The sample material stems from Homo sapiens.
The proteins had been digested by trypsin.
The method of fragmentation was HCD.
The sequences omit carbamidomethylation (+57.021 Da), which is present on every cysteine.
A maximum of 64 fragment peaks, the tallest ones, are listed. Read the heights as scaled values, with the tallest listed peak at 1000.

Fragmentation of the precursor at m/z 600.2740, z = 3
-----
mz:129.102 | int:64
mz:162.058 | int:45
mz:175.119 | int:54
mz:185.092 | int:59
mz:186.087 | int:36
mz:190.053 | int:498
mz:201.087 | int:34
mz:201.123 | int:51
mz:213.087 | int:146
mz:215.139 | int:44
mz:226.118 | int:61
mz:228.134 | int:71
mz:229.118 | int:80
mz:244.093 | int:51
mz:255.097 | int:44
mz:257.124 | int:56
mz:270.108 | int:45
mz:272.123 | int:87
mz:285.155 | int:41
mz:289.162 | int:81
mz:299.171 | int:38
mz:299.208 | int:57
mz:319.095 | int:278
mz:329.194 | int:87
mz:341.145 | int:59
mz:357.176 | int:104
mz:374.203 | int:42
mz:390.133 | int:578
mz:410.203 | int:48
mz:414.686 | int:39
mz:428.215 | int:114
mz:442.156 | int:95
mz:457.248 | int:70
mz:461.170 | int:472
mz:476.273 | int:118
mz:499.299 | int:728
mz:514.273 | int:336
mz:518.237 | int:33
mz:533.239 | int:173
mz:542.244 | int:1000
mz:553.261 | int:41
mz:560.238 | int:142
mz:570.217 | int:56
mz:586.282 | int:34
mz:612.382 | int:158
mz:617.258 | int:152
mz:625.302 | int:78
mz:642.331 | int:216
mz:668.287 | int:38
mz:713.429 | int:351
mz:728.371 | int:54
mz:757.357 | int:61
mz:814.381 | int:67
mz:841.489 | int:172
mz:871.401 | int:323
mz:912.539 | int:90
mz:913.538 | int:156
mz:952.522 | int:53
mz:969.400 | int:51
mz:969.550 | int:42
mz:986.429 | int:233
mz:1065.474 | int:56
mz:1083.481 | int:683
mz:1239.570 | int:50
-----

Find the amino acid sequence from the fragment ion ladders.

The precursor, m/z 600.2740 with charge state 3+, has neutral mass 1797.800 Da.

y series, read from the C-terminus, starting from water plus a proton (19.018):
y1 175.119: +156.101 = R
y3 329.194: +154.075 = a gap that may be G + P (this step gives no order)
y? 457.248: +128.054 = a gap that may be Q, or A + G (this step gives no order)
y? 514.273: +57.025 = G
y? 642.331: +128.058 = Q
y? 757.357: +115.026 = D
y? 814.381: +57.024 = G
y? 871.401: +57.020 = G
y? 986.429: +115.028 = D
y? 1083.481: +97.052 = P
y? 1239.570: +156.089 = a gap that may be R, or G + V (this step gives no order)
Step from the final y ion to the whole peptide (MH+): 559.24 = residues left unassigned

b series read N-terminus first; origin at a proton (1.007):
b1 190.053: +189.046 = M(+15.99) with the terminal +42.01
b2 319.095: +129.042 = E
b3 390.133: +71.038 = A
b4 461.170: +71.037 = A
b5 560.238: +99.068 = V
b6 617.258: +57.020 = G

Across the two ladders, b 617.258 to the complement of y 1083.481: 99.08 = V

That gives [+42.0106]-M[+15.9949]EAAVGVPDGGDQG{128.054}{154.075}R; these steps do not settle the rest.

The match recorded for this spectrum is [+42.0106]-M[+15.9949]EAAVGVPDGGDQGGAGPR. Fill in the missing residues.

128.054 = GA (calculated 128.059)
154.075 = GP (calculated 154.074)
Its calculated mass is 1797.795 Da, and the precursor gives 1797.800.

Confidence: 0.99
Assignments: 162.058 = a_1, 175.119 = y_1, 185.092 = internal PD-CO, 186.087 = internal QG, 190.053 = b_1, 201.087 = internal EA, 213.087 = internal PD, 226.118 = internal AGP, 228.134 = internal AVG, 244.093 = internal DQ, 255.097 = b_2-CH4SO, 270.108 = internal PDG, 272.123 = internal EAA, 299.171 = internal AAVG, 319.095 = b_2, 329.194 = y_3, 390.133 = b_3, 442.156 = internal PDGGD, 457.248 = y_5, 461.170 = b_4, 514.273 = y_6, 533.239 = y_12-H2O++, 542.244 = y_12++, 553.261 = b_6-CH4SO, 560.238 = b_5, 570.217 = internal PDGGDQ, 617.258 = b_6, 625.302 = y_7-NH3, 642.331 = y_7, 757.357 = y_8, 814.381 = y_9, 871.401 = y_10, 969.400 = y_11-NH3, 986.429 = y_11, 1065.474 = y_12-H2O, 1083.481 = y_12, 1239.570 = y_14